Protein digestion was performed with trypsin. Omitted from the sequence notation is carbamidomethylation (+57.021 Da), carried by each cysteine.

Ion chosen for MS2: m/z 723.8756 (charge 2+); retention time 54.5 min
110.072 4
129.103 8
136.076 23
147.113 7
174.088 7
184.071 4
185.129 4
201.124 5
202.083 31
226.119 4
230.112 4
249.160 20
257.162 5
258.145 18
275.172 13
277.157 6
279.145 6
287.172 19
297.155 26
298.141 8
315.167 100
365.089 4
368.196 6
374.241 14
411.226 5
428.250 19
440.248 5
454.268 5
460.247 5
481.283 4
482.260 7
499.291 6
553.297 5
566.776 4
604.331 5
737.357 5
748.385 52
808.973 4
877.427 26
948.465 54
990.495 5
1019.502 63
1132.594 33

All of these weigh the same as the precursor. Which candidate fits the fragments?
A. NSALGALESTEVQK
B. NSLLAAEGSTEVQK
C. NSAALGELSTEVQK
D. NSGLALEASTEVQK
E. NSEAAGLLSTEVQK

B - NSLLAAEGSTEVQK. Matching the b and y ions to the spectrum gives 5 for A, 13 for B, 6 for C, 5 for D and 5 for E.

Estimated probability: 0.99
Assignments: 147.113: y1, 275.172: y2, 374.241: y3, 604.331: y5, 748.385: y7, 877.427: y8, 948.465: y9, 1019.502: y10, 1132.594: y11, 202.083: b2, 315.167: b3, 428.250: b4, 499.291: b5, 129.103: y1-18, 257.162: y2-18, 258.145: y2-17, 184.071: b2-18, 297.155: b3-18, 298.141: b3-17, 411.226: b4-17, 482.260: b5-17, 553.297: b6-17, 174.088: a2, 287.172: a3, 185.129: internal LA, 201.124: internal SL